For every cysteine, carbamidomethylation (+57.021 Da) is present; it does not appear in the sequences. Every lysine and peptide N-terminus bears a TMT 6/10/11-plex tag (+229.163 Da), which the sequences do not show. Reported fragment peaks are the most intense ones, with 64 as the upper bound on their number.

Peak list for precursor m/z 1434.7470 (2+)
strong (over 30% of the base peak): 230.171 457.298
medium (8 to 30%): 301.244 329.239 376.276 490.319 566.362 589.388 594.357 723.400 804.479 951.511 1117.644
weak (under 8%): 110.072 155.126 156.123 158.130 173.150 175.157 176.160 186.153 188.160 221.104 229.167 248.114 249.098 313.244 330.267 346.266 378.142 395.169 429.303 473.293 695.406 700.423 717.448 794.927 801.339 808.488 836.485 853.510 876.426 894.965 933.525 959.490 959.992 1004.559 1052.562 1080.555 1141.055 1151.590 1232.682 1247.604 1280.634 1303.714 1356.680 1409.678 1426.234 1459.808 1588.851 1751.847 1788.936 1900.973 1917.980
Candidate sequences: {"VQHELDEAEERADIAESQVNK": "very high, 99%"}
Modifications: only the fixed ones
Formula: C115[13C]8H200N32[15N]2O44
Monoisotopic mass: 2867.4667 Da
Precursor mass error: +4.5 ppm
Matched intensity: 87%
Backbone bonds with an ion: 19 of 20
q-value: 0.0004
Order not fixed by the main ion series: A12-D13
Fragment ions: y1+ 376.28, y2+ 490.32, y3+ 589.39, y4+ 717.45, y5+ 804.48, y6+ 933.53, y7+ 1004.56, y8+ 1117.64, y10+ 1303.71, y11+ 1459.81, y12+ 1588.85, y12++ 794.93, y14+ 1788.94, y14++ 894.97, y15+ 1917.98, y15++ 959.49, b1+ 329.24, b2+ 457.30, b3+ 594.36, b4+ 723.40, b5+ 836.49, b6+ 951.51, b7+ 1080.56, b8+ 1151.59, b9+ 1280.63, b10+ 1409.68, b13+ 1751.85, b13++ 876.43, y2-NH3+ 473.29, y4-NH3+ 700.42, a1+ 301.24, a2+ 429.30, a3+ 566.36, a4+ 695.41, a5+ 808.49, a7+ 1052.56, prec-NH3++ 1426.23, internal-QHE 395.17, immonium H 110.07, tag ion 230.17, y15++ isotope 959.99

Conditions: The material is from Mus musculus. Sample details: material: skeletal muscle. Protease: trypsin. The instrument used was Q Exactive HF.